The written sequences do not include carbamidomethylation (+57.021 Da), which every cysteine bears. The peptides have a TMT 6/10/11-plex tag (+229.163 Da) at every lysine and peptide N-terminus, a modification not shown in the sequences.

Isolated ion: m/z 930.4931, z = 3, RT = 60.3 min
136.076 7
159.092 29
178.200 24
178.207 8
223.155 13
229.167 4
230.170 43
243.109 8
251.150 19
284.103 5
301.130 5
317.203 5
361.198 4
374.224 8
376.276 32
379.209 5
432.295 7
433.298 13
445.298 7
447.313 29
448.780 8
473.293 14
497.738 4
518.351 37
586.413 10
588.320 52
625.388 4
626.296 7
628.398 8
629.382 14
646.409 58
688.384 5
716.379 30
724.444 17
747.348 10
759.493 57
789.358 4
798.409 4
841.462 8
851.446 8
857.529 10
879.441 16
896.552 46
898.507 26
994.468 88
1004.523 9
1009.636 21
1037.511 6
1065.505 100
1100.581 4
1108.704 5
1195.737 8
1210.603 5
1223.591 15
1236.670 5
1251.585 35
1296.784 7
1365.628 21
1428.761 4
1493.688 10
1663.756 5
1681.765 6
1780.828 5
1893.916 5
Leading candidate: SGVDQYDAWNQTSVIHLQAAK (99%)
Elemental formula: C118[13C]8H195N31[15N]2O38; Monoisotopic mass: 2788.4550 Da; Explained intensity: 84%; Bonds covered: 20 of 20; From protein: Peroxisomal acyl-coenzyme A oxidase 2 (Acox2, Q9QXD1); Taxon: Mus musculus
Fragment assignments: 376.276 y1+ | 447.313 y2+ | 518.351 y3+ | 646.409 y4+ | 759.493 y5+ | 896.552 y6+ | 448.780 y6++ | 1009.636 y7+ | 1108.704 y8+ | 1195.737 y9+ | 1296.784 y10+ | 898.507 y14++ | 317.203 b1+ | 374.224 b2+ | 473.293 b3+ | 588.320 b4+ | 716.379 b5+ | 879.441 b6+ | 994.468 b7+ | 1065.505 b8+ | 1251.585 b9+ | 1365.628 b10+ | 1493.688 b11+ | 1681.765 b13+ | 1780.828 b14+ | 1893.916 b15+ | 628.398 y4-H2O+ | 629.382 y4-NH3+ | 1663.756 b13-H2O+ | 445.298 a3+ | 688.384 a5+ | 851.446 a6+ | 1037.511 a8+ | 1223.591 a9+ | 223.155 internal IH-CO | 243.109 internal NQ | 251.150 internal IH | 301.130 internal WN | 379.209 internal HLQ | 136.076 immonium Y | 159.092 immonium W | 230.170 cleaved tag

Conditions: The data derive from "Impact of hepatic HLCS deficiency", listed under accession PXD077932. Organism: Mus musculus. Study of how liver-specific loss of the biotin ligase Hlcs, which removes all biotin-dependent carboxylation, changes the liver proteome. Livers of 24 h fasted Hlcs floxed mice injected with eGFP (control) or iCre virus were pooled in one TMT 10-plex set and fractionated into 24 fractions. Experimental condition: run type: fraction series; material: liver; genotype: Hlcs floxed; time: 24 h fasted; tmt mix: eGFP-injected control and iCre-injected Hlcs liver knockout; fraction: 5. Digest: trypsin. Spectra were acquired by HCD fragmentation; the instrument was Orbitrap Fusion Lumos.